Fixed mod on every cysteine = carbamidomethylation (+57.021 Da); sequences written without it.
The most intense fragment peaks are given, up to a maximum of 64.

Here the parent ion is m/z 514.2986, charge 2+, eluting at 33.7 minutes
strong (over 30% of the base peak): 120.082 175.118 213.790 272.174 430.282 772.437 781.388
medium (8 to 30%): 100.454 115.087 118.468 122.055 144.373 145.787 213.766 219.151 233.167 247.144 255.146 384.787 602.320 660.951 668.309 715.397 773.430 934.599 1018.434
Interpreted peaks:
a2	115.087
y1	175.118
y4	430.282
y6	602.320
y7	715.397
y8	772.437
Possible sequences:
#1 AAIGLGDGVVR, almost certain, 99%
Mods: none
Molecular formula: C44H78N14O14
Error: +0.4 ppm
Share of listed intensity explained: 27%
From protein: O-succinylhomoserine sulfhydrylase (metZ, P9WGB5)
Protein positions: 376-386
Protein's organism: Mycobacterium tuberculosis
Precursor neutral mass: 1026.583 Da

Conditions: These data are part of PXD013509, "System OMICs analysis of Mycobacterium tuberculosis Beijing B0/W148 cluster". Species: Mycobacterium tuberculosis. Experimental condition: material: cells; medium: Middlebrook 7H9 with OADC; extract: whole-cell lysate, in-gel trypsin digest. Digested with trypsin. Acquisition was done on Q Exactive.